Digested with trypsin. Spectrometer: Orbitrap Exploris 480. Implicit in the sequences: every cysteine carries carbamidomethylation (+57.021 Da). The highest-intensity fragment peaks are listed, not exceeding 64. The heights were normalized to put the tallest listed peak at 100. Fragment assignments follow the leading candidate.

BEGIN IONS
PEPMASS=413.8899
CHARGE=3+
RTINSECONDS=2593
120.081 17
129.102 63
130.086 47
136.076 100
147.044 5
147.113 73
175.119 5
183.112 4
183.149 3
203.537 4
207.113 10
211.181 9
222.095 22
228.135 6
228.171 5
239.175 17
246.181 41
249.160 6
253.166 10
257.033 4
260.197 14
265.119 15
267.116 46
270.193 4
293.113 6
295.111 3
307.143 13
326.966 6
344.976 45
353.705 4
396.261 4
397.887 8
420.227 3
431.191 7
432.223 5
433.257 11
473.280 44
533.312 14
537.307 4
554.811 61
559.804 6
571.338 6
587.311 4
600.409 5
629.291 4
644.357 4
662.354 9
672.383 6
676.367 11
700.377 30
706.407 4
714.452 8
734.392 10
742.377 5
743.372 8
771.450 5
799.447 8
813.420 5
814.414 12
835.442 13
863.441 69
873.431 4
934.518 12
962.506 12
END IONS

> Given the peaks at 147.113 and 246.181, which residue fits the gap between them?
Gap 99.068: valine (V), residue mass 99.068.

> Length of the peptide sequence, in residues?
It has 10 residues.

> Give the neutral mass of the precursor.
1238.648 Da; that is (m/z − 1.00728) times 3.

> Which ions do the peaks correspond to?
{"imm. F": 120.08, "y1-H2O": 129.10, "y1-NH3": 130.09, "imm. Y": 136.08, "y1": 147.11, "y2-H2O": 228.17, "y2": 246.18, "a2": 267.12, "internal LR": 270.19, "b2": 295.11, "internal PGFE": 431.19, "internal YLR": 433.26, "y8++": 473.28, "y9++": 554.81, "y6": 676.37}

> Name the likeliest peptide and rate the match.
  MYLRPGFEVK, very strong

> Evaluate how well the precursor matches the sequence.
The mass error is -0.2 ppm, as the calculated m/z is 413.8900.

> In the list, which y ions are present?
y1, y2, y6, y8 and y9.

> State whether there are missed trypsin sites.
Missed cleavages: none.